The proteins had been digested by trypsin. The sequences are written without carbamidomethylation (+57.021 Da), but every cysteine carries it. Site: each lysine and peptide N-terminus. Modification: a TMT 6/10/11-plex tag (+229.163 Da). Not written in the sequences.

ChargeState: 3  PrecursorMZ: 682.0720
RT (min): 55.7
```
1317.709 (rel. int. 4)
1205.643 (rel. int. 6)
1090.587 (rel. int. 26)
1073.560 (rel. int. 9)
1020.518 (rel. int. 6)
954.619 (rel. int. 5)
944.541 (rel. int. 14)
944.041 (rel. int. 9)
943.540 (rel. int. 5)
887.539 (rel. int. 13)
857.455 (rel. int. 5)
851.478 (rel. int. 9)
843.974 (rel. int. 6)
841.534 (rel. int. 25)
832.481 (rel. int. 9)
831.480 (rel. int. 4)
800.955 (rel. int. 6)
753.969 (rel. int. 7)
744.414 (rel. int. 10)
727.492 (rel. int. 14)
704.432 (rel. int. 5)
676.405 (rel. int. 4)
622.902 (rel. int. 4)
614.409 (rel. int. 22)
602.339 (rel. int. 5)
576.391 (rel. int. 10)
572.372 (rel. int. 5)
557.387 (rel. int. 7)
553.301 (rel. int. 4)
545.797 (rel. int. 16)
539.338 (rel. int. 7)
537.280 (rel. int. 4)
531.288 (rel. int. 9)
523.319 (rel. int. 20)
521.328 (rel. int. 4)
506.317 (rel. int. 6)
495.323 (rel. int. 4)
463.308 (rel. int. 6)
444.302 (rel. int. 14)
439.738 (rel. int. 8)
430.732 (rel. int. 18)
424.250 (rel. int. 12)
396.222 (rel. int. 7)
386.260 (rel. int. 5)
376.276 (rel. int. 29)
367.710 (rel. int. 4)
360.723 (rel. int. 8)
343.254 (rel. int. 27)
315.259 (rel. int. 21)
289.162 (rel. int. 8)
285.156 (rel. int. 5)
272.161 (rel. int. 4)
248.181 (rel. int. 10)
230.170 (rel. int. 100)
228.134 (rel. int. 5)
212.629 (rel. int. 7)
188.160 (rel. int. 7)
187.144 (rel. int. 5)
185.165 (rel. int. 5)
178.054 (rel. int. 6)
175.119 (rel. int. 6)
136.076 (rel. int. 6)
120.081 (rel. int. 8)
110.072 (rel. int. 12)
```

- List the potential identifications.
  ITIGLNLPSGEMGRK
Confidence: 99%

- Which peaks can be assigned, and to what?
  internal-LN at 228.134, tag ion at 230.170, internal-TIG at 272.161, internal-GLN at 285.156, a1 at 315.259, b1 at 343.254, y4 2+ at 360.723, y1 at 376.276, b2 at 444.302, y8-NH3 2+ at 537.280, y8 2+ at 545.797, b3 at 557.387, y3-NH3 at 572.372, y9 2+ at 602.339, b4 at 614.409, b5 at 727.492, y12 2+ at 744.414, y13 2+ at 800.955, b6 at 841.534, y14 2+ at 851.478, b7 at 954.619, y8-NH3 at 1073.560, y8 at 1090.587, y10 at 1317.709